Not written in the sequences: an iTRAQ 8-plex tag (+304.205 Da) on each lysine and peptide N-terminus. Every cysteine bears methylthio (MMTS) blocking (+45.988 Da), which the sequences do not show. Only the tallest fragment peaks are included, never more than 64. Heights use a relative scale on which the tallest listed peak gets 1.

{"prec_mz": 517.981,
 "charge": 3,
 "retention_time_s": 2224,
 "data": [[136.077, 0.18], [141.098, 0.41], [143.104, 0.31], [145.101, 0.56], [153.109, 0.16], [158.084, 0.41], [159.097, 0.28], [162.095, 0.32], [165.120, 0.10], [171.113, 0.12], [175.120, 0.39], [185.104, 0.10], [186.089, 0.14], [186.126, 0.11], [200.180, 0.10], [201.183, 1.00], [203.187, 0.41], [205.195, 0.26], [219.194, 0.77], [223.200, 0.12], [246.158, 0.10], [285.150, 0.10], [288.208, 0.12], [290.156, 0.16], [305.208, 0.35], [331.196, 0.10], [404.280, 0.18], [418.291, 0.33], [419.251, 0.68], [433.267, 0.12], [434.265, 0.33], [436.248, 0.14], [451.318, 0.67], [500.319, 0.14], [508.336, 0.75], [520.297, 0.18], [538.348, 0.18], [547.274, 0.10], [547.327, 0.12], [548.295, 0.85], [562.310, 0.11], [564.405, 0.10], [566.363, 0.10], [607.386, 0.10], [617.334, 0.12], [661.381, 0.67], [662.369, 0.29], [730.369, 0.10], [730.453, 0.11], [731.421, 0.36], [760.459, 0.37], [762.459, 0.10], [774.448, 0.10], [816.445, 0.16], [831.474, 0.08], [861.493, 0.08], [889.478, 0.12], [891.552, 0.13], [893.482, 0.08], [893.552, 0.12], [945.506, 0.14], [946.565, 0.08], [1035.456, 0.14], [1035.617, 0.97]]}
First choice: NEIVANVGK
Confidence: very strong, 99%
Molecular formula: C54[13C]14H118N18[15N]2O20
Monoisotopic mass: 1550.9242 Da
Backbone bonds with an ion: 7 of 8
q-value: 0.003
Protein: Leucine-rich repeat flightless-interacting protein 1 (LRRFIP1, Q32MZ4)
Species: Homo sapiens
Measured neutral mass: 1550.921 Da
Ions assigned: [(548.295, "b2"), (508.336, "y2"), (419.251, "b1"), (661.381, "b3"), (451.318, "y1"), (760.459, "b4"), (520.297, "a2"), (891.552, "y6"), (246.158, "y2-17^2"), (831.474, "b5")]

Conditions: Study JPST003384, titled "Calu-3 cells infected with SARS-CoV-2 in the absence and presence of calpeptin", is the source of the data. The specimen is from Homo sapiens. Peptides were produced with trypsin as the protease. Spectrometer: TripleTOF 5600.